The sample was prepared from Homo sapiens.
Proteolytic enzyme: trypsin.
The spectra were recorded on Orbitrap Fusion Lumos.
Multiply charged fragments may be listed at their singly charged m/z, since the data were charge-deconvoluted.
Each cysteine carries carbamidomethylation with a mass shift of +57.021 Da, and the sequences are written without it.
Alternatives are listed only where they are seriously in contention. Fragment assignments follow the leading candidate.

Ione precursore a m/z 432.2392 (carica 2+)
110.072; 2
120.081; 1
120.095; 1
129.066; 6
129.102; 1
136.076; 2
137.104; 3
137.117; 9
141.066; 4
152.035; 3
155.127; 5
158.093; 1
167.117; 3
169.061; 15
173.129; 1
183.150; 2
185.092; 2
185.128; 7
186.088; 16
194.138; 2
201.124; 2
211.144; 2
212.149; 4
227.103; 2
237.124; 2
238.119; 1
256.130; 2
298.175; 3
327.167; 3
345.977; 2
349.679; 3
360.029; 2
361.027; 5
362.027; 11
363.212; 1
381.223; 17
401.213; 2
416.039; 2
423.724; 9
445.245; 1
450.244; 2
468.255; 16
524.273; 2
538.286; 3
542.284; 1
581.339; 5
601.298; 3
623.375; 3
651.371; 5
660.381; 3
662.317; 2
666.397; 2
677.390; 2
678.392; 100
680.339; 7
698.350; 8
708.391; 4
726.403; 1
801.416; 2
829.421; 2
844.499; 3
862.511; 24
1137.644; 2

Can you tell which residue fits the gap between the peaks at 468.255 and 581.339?
A gap of 113.084 fits leucine or isoleucine (L/I), residue mass 113.084.

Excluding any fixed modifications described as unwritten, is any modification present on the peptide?
Yes, this peptide carries a heavy SILAC label on K8.

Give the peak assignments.
y1 (155.127), y3 (381.223), y4 (468.255), y5 (581.339), y6 (678.392), b2 (186.088), y1-H2O (137.117), y3-H2O (363.212), y4-H2O (450.244), y6-H2O (660.381), b2-NH3 (169.061), a2 (158.093), precursor-NH3²⁺ (423.724), int. LS-CO (173.129), int. PL-CO (183.150), int. SP (185.092), int. LS (201.124), int. PL (211.144), int. PE (227.103), int. PLS (298.175), int. PLSPE (524.273)

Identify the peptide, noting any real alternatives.
1) GQPLSPEK[+8.0142] (confidence 99%)

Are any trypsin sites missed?
Zero missed sites.